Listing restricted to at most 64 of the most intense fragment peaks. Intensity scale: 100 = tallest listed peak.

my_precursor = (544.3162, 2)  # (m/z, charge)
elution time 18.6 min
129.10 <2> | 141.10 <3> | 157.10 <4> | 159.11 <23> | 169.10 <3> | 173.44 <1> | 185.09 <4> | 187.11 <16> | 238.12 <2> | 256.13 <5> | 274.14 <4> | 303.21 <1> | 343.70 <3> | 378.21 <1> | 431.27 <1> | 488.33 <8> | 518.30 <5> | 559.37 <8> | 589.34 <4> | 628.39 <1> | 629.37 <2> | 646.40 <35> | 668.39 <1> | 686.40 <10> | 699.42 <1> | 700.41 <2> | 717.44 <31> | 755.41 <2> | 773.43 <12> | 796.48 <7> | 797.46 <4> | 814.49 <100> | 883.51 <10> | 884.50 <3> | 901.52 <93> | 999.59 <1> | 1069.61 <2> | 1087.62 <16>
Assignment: SVSPASAGKRK
Conf.: 0.99
Modifications: none
Formula: C45H82N16O15
Theoretical neutral mass: 1086.6146 Da
Protein match: Protein LYRIC (MTDH, Q86UE4)
Residues: 306-316
Species: Homo sapiens
Precursor neutral mass: 1086.618 Da
Order not shown by the fragments: S1-V2, G8-K9, R10-K11
Peak labels:
129.10 <2> y1-H2O | 141.10 <3> ? | 157.10 <4> internal SP-CO | 159.11 <23> a2 | 169.10 <3> b2-H2O | 173.44 <1> ? | 185.09 <4> internal SP | 187.11 <16> b2 | 238.12 <2> ? | 256.13 <5> b3-H2O | 274.14 <4> b3 | 303.21 <1> y2 | 343.70 <3> ? | 378.21 <1> ? | 431.27 <1> ? | 488.33 <8> y4 | 518.30 <5> ? | 559.37 <8> y5 | 589.34 <4> ? | 628.39 <1> y6-H2O | 629.37 <2> y6-NH3 | 646.40 <35> y6 | 668.39 <1> ? | 686.40 <10> ? | 699.42 <1> y7-H2O | 700.41 <2> y7-NH3 | 717.44 <31> y7 | 755.41 <2> ? | 773.43 <12> ? | 796.48 <7> y8-H2O | 797.46 <4> y8-NH3 | 814.49 <100> y8 | 883.51 <10> y9-H2O | 884.50 <3> y9-NH3 | 901.52 <93> y9 | 999.59 <1> ? | 1069.61 <2> ? | 1087.62 <16> parent

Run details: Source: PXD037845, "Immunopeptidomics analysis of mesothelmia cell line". The biological material was derived from Homo sapiens. The samples were not digested with a protease. MS/MS acquired on Orbitrap Fusion.